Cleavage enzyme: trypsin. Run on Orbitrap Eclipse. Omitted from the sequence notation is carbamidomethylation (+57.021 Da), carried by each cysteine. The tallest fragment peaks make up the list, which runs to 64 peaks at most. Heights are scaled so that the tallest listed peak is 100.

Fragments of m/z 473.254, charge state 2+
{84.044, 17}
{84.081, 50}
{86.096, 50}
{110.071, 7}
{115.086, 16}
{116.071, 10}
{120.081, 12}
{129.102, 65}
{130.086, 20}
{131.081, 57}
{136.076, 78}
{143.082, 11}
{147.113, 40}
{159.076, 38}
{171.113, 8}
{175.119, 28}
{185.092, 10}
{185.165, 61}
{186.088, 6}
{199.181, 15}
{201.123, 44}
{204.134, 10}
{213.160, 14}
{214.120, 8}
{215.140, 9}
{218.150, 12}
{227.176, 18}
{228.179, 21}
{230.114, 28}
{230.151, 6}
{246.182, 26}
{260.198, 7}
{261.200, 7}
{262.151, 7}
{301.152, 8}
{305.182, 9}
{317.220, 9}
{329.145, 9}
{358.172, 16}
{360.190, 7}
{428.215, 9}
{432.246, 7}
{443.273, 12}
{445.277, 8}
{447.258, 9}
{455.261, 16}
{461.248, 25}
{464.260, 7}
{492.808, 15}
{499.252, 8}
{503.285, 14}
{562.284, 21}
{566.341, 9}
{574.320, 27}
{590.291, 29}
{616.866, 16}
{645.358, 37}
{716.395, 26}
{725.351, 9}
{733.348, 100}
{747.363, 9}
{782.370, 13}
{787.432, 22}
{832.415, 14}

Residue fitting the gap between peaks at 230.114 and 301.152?
Peak-to-peak difference 71.038; matches alanine (A), residue mass 71.037.

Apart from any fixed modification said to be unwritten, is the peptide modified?
No, none to report.

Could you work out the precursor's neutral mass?
The calculation (m/z − 1.00728) × 2 returns 944.493 Da.

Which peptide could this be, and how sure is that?
SAAAAAADVAK
Match probability: 99%
Lower-ranked matches: nothing close

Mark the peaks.
129.10: y1-H2O
131.08: a2
84.08: Imm-K-NH3
201.12: y2-NH3
147.11: y1
159.08: b2
645.36: y7
230.11: b3
574.32: y6
716.40: y8
787.43: y9
130.09: y1-NH3
503.29: y5
218.15: y2
329.15: internal-AAAD
317.22: y3
214.12: internal-AAA
301.15: b4
432.25: y4